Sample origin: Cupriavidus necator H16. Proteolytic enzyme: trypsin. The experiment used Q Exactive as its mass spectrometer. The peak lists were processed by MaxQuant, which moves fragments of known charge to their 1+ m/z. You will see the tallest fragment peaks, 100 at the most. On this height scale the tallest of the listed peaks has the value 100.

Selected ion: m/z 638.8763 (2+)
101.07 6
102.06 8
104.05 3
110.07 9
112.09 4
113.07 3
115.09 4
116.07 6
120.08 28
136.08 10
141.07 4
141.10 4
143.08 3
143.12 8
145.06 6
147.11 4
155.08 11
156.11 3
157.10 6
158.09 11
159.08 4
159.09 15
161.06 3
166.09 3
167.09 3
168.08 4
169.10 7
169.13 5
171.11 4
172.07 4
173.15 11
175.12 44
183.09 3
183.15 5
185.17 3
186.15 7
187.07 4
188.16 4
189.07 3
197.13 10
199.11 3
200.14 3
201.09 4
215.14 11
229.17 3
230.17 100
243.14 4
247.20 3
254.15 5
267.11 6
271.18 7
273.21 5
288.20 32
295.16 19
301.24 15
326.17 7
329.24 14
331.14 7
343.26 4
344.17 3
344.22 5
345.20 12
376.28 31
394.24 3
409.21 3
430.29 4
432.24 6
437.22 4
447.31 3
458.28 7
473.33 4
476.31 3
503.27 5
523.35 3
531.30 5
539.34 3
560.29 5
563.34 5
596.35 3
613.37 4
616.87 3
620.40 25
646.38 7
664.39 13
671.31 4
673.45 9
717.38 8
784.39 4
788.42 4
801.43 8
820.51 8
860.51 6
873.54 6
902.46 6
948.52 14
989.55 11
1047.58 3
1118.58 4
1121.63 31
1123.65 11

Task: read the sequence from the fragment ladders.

The precursor's neutral mass is 1275.738 Da, given m/z 638.8763 and charge 2+.

y-ion ladder, read starting at the C-terminus, from H2O plus a proton (19.018):
y1 175.12: +156.10 = R
y2 288.20: +113.08 = L/I
y 613.37: +325.17 = a gap, not read here
y 948.52: +335.15 = a gap, not read here
Mass difference, last y ion to MH+: 328.23 = V with the terminal +229.16

From the N-terminus, the b series, with one proton (1.007) as its origin:
b1 329.24: +328.23 = V with the terminal +229.16
b2 476.31: +147.07 = F
b3 563.34: +87.03 = S
b4 664.39: +101.05 = T
b6 860.51: +196.12 = perhaps P + V (order unknown)
b7 989.55: +129.04 = E
Difference between MH+ less water and the last b ion: 269.18 = perhaps L/I + R (order unknown)

Combined: [TMT6plex]-VFST[196.12 Da]ELR. These steps give only the mass of each gap. Mass does not tell L from I, so L stands for either.

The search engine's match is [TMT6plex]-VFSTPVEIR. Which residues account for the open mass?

Gap 196.12 -> PV (196.121)
Total: 1275.739 Da calculated, 1275.738 Da from the precursor.

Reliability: confident, 99%
Assignments: 102.06 = imm. E; 112.09 = imm. R-17; 120.08 = imm. F; 158.09 = y1-17; 175.12 = y1; 230.17 = intact tag; 271.18 = y2-17; 288.20 = y2; 301.24 = a1; 326.17 = int PVE; 329.24 = b1; 476.31 = b2; 563.34 = b3; 596.35 = y5-17; 613.37 = y5; 646.38 = b4-18; 664.39 = b4; 860.51 = b6; 948.52 = y8; 989.55 = b7